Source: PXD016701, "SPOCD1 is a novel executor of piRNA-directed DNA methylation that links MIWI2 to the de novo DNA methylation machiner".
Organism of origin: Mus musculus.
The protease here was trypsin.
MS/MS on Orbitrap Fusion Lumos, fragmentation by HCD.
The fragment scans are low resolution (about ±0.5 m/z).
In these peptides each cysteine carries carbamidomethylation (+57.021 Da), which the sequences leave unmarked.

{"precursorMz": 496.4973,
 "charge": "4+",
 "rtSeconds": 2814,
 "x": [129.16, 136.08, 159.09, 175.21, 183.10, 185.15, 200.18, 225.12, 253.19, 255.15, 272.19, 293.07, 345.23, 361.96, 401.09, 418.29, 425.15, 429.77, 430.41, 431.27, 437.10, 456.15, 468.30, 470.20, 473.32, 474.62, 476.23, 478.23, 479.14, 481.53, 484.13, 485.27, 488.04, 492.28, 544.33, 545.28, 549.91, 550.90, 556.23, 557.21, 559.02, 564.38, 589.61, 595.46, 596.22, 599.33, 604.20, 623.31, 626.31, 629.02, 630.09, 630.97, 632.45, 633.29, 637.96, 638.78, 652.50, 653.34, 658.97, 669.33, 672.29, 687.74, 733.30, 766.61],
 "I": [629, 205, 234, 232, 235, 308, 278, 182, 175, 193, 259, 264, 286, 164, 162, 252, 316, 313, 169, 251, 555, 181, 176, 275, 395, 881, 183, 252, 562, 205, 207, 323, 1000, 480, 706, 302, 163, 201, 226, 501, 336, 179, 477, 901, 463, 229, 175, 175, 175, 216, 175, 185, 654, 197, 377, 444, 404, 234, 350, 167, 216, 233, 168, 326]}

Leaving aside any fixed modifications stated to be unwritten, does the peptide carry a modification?
Modifications to report: none.

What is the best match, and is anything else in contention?
AQDHSKAEEEWKAQVAR
Confidence in the match: very high, 99%
Other possibilities: n/a

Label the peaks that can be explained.
159.09 immonium W, 175.21 y(1), 183.10 b(2)-NH3, 200.18 b(2), 345.23 y(3), 473.32 y(4), 492.28 prec-H2O++++, 544.33 y(5), 545.28 y(5) isotope, 557.21 y(14)+++, 559.02 y(9)++, 595.46 y(15)+++, 623.31 y(10)++, 658.97 y(11)++, 672.29 y(6), 766.61 y(13)++

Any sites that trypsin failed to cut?
Missed after K6 and K12; count 2.

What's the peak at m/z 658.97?
mz=658.97; ion=y(11)++; description=the last 11 residues (AEEEWKAQVAR), charge 2+